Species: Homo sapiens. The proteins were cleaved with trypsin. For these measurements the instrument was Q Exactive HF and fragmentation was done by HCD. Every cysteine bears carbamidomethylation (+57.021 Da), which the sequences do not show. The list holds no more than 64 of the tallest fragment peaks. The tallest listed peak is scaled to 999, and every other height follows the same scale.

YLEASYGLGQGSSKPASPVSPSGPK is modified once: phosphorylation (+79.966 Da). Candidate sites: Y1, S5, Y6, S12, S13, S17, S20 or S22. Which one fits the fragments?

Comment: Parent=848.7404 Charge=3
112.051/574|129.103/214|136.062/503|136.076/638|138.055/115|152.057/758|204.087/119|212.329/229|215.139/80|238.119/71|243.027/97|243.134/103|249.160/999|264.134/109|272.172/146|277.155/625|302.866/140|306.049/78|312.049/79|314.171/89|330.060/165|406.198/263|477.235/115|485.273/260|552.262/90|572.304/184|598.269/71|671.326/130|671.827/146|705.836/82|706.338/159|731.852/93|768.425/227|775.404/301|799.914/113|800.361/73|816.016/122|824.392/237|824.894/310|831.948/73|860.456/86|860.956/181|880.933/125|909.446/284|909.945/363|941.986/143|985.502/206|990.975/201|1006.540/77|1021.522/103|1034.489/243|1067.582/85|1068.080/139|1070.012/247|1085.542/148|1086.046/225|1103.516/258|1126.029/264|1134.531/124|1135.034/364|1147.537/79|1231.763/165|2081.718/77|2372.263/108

Site assignment: S17 (YLEASYGLGQGSSKPAS(+79.97)PVSPSGPK). What is seen for y_6 at 572.304 and y_8 at 768.425 fits S17 and does not fit S20. The observation of y_11^2 at 552.262 and y_11 at 1103.516 is consistent with S17 and inconsistent with S13. S17, not S12, is consistent with y_11^2 at 552.262 and y_11 at 1103.516.

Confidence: 99%
Peak annotations: y_5 = 485.273, y_6 = 572.304, y_8 = 768.425, y_11 = 1103.516, y_11^2 = 552.262, y_15^2 = 731.852, y_17^2 = 824.392, y_18^2 = 880.933, y_19^2 = 909.446, y_20^2 = 990.975, y_21^2 = 1034.489, y_22^2 = 1070.012, y_23^2 = 1134.531, b_2 = 277.155, b_3 = 406.198, b_4 = 477.235, y_1-18 = 129.103, y_17-98^2 = 775.404, y_18-98^2 = 831.948, y_19-98^2 = 860.456, y_20-98^2 = 941.986, y_21-98^2 = 985.502, y_23-98^2 = 1085.542, y_23-17^2 = 1126.029, a_2 = 249.160, internal LE-28 = 215.139, internal LE = 243.134, internal LEA = 314.171, imm Y = 136.076, y_17^2 M+1 = 824.894, y_19^2 M+1 = 909.945, y_23-98^2 M+1 = 1086.046